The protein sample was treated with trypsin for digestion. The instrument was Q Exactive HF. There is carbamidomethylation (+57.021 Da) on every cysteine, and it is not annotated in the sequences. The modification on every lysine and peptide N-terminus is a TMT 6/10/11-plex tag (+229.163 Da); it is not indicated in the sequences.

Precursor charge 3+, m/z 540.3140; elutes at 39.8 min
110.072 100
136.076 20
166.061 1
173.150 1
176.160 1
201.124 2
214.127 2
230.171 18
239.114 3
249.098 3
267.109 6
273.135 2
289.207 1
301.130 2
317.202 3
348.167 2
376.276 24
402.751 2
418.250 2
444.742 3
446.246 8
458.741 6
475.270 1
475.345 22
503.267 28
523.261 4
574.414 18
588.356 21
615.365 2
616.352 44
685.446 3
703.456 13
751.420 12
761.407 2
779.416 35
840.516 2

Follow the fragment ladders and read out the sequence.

The neutral mass calculated from the precursor m/z 540.3140 and charge 3+ is 1617.920 Da.

The y ions, taken from the C-terminus, build up from water plus a proton (19.018):
y1 376.276: +357.258 = K(+229.16)
y2 475.345: +99.069 = V
y3 574.414: +99.069 = V
y4 703.456: +129.042 = E
y5 840.516: +137.060 = H
Final y -> MH+: 778.41 = a gap that this step does not resolve

b series, read from the N-terminus, beginning at a proton (1.007):
b1 317.202: +316.195 = S with the terminal +229.16
b2 446.246: +129.044 = E
b3 503.267: +57.021 = G
b4 616.352: +113.085 = L/I
b5 779.416: +163.064 = Y

This spectrum was matched to SEGLYHEVVK, which has a computed mass of 1617.913 Da. Caveat: nothing in these steps tells L from I.

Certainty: 99%
Annotated peaks:
| m/z | ion |
|---|---|
| 110.072 | immonium H |
| 136.076 | immonium Y |
| 230.171 | tag ion |
| 239.114 | internal HE-CO |
| 249.098 | internal HE-H2O |
| 267.109 | internal HE |
| 273.135 | internal YH-CO |
| 289.207 | a1 |
| 301.130 | internal YH |
| 317.202 | b1 |
| 376.276 | y1 |
| 418.250 | a2 |
| 446.246 | b2 |
| 458.741 | b6++ |
| 475.270 | a3 |
| 475.345 | y2 |
| 503.267 | b3 |
| 523.261 | b7++ |
| 574.414 | y3 |
| 588.356 | a4 |
| 616.352 | b4 |
| 685.446 | y4-H2O |
| 703.456 | y4 |
| 751.420 | a5 |
| 761.407 | b5-H2O |
| 779.416 | b5 |
| 840.516 | y5 |